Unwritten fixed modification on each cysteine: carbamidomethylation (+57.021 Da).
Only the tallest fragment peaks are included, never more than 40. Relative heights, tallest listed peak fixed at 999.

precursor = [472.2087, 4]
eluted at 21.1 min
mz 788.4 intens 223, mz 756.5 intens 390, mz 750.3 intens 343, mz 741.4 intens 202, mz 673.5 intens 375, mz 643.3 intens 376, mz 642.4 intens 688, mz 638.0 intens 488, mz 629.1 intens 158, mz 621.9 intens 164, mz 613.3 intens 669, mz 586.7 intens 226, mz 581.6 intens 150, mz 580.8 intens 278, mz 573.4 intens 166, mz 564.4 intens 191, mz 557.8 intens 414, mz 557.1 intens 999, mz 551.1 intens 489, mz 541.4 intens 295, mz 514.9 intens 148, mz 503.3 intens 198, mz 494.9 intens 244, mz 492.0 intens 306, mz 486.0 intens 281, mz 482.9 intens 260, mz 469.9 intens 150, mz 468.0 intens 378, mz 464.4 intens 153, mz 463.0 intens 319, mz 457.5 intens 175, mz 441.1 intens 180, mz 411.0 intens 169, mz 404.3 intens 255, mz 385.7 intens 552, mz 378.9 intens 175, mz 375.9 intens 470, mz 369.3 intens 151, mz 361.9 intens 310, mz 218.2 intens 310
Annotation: 218.2 = y2 | 404.3 = y4 | 541.4 = y5 | 741.4 = y7 | 503.3 = y9++ | 369.3 = b3 | 613.3 = b5 | 750.3 = b6 | 375.9 = b6++ | 441.1 = b7++ | 492.0 = b8++ | 573.4 = b9++ | 638.0 = b10++ | 673.5 = b11++ | 557.1 = b14+++ | 580.8 = b15+++ | 482.9 = b8-H2O++ | 564.4 = b9-H2O++ | 468.0 = parent-H2O++++
Putative IDs: {"RPDEDHMTYEAHADAK": "99%"}
Mods: none
Molecular formula: C78H116N24O29S
Monoisotopic mass: 1884.8061 Da
Precursor mass error: -0.2 ppm
Matched intensity: 52%
Bonds covered: 11 of 15
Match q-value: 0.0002
Precursor neutral mass: 1884.806 Da

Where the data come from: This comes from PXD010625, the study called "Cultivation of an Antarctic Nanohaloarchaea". Digestion protease: trypsin. Instrument = Orbitrap Fusion Lumos. MS2 resolution: low (0.5 m/z tolerance).